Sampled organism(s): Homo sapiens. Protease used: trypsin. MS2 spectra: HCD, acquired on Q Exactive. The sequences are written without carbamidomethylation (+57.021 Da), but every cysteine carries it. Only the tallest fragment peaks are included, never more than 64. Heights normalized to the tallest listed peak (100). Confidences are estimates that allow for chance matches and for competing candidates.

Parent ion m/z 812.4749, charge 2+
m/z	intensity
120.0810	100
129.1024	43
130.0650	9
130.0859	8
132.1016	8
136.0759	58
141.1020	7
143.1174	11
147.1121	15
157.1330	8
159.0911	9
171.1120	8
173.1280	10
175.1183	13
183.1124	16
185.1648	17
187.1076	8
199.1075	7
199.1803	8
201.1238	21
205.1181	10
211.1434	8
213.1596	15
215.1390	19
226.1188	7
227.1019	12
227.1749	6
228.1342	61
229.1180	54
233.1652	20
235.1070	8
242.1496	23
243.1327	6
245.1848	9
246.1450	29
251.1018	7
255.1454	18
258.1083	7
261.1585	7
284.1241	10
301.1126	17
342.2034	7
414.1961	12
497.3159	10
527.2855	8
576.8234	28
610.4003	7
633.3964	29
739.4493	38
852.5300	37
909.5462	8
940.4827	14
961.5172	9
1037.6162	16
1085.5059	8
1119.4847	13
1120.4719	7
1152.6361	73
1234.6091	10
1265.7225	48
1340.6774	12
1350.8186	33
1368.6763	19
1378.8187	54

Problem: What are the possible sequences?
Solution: VIQRLEIGQDLIQV
ID confidence: 0.99

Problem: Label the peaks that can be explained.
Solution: 1152.6361 is b10 | 228.1342 is y2-H2O | 229.1180 is y2-NH3 | 1378.8187 is b12 | 1265.7225 is b11 | 739.4493 is b6 | 852.5300 is b7 | 1350.8186 is a12 | 246.1450 is y2 | 576.8234 is b10²⁺ | 185.1648 is a2 | 301.1126 is internal GQD | 1037.6162 is b9 | 213.1596 is b2 | 414.1961 is internal IGQD | 497.3159 is b4 | 909.5462 is b8 | 342.2034 is y3-NH3 | 610.4003 is b5